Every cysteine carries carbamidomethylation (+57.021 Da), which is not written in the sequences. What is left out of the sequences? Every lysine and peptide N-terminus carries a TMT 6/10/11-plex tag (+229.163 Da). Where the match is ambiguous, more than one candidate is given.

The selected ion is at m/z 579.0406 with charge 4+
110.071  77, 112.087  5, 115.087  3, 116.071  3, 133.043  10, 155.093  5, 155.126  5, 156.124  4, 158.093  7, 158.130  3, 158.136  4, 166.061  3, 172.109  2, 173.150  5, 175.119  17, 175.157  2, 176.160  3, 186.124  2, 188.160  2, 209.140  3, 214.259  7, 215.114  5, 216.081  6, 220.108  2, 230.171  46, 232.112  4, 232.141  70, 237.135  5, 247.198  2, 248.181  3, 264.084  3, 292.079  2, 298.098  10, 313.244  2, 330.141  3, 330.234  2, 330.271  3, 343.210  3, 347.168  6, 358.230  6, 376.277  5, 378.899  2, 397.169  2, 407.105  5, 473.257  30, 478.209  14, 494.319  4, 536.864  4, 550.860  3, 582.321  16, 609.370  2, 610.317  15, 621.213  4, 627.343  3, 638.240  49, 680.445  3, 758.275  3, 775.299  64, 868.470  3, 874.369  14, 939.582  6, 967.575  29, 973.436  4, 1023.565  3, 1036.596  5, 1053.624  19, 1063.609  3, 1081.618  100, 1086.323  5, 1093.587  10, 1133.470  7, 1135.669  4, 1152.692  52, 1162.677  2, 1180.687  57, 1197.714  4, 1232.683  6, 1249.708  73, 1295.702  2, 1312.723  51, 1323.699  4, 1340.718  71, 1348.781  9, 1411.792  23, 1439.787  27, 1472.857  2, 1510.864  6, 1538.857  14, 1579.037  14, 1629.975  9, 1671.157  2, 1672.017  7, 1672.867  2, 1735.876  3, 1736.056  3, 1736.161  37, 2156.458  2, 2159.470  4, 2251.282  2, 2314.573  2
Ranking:
1) QDHKNVCVVHCMDGR (near certain)
Mods: only the fixed ones
Elemental formula: C89[13C]8H159N29[15N]2O28S3
Mass error: -0.4 ppm
Cleavages seen: 14 of 14
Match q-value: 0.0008
Source protein: Cyclin-G-associated kinase (GAK, O14976)
Residues: 498-512
Precursor neutral mass: 2312.133 Da
Order not shown by the fragments: none
Labelled peaks:
175.119  y1 +R
232.141  y2 +G
347.168  y3 +D
478.209  y4 +M
638.240  y5 +C
775.299  y6 +H
874.369  y7 +V
973.436  y8 +V
1133.470  y9 +C
358.230  b1 +Q
473.257  b2 +D
610.317  b3 +H
967.575  b4 +K
1081.618  b5 +N
1180.687  b6 +V
1340.718  b7 +C
1439.787  b8 +V
1538.857  b9 +V
158.093  y1-NH3
215.114  y2-NH3
330.141  y3-NH3
621.213  y5-NH3
758.275  y6-NH3
1063.609  b5-H2O
1162.677  b6-H2O
1323.699  b7-NH3
330.234  a1
582.321  a3
939.582  a4
1053.624  a5
1152.692  a6
1312.723  a7
1411.792  a8
1510.864  a9
209.140  VH-CO internal
237.135  VH internal
264.084  CM-CO internal
292.079  CM internal
298.098  HC internal
397.169  VHC internal
407.105  CMD internal
609.370  HKN internal
110.071  Imm-H
112.087  Imm-R-NH3
133.043  Imm-C(cam)
230.171  cleaved tag

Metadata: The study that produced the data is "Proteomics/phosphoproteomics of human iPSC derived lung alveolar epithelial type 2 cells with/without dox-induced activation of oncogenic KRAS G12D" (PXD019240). Sample source (organism): Homo sapiens. The digest was prepared with trypsin. Measured on Q Exactive HF-X. Where isotope peaks gave a fragment's charge, it was converted to its singly charged m/z.